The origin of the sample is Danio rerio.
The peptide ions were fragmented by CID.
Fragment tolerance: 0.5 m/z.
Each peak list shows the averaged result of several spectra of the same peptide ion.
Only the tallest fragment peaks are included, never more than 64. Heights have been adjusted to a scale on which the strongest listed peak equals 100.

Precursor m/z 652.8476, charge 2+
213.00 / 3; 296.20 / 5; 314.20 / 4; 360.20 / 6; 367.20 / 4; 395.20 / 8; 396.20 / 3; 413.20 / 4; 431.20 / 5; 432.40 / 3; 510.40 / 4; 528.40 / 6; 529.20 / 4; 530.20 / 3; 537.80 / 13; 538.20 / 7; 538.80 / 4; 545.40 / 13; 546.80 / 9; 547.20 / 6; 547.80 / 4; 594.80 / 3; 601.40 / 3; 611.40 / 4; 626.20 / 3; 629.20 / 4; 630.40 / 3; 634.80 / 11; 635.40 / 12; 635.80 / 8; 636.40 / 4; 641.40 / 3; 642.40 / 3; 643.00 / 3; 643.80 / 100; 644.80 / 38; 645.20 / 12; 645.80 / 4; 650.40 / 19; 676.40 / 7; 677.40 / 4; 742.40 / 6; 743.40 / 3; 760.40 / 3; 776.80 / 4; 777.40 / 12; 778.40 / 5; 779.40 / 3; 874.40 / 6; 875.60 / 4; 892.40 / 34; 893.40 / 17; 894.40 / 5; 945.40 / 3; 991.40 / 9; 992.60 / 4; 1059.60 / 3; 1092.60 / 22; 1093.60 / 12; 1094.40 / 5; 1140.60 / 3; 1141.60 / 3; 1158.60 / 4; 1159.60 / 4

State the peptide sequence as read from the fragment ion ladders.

Precursor m/z 652.8476 at 2+ works out to 1303.681 Da neutral mass.

From the C-terminus, the y series, with water plus one proton (19.018) as its origin:
y? 360.20: +341.18 = a gap, not read here
y? 431.20: +71.00 = A
y? 545.40: +114.20 = N
y? 676.40: +131.00 = M
y? 777.40: +101.00 = T
y? 892.40: +115.00 = D
y? 991.40: +99.00 = V
y? 1092.60: +101.20 = T
The whole peptide (MH+) lies 212.09 above the last y ion, matching possibly D + P, or L/I + V (order not shown)

Starting from a proton (1.007), the b series reads from the N-terminus:
b? 314.20: +313.19 = a gap, not read here
b? 528.40: +214.20 = possibly D + V, or L/I + T (order not shown)
b? 945.40: +417.00 = a gap, not read here
b? 1059.60: +114.20 = N
b? 1158.60: +99.00 = V
Gap from the last b ion to MH+ - H2O: 128.08 = K/Q

Sequence with mass gaps: {212.09}TVDTMNANV(K/Q).

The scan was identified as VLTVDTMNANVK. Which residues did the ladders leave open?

Gap 212.09 -> VL (212.152)
Total: 1303.681 Da calculated, 1303.681 Da from the precursor.

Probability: 99%
Labelled peaks:
360.20 y3
431.20 y4
545.40 y5
676.40 y6
777.40 y7
892.40 y8
991.40 y9
1092.60 y10
546.80 y10 2+
314.20 b3
528.40 b5
945.40 b9
1059.60 b10
1158.60 b11
537.80 y10-H2O 2+
296.20 b3-H2O
395.20 b4-H2O
510.40 b5-H2O
611.40 b6-H2O
742.40 b7-H2O
1140.60 b11-H2O
601.40 a6
643.80 precursor-H2O 2+
396.20 b4-H2O isotope
677.40 y6 isotope
743.40 b7-H2O isotope
778.40 y7 isotope
893.40 y8 isotope
992.60 y9 isotope
1093.60 y10 isotope
1159.60 b11 isotope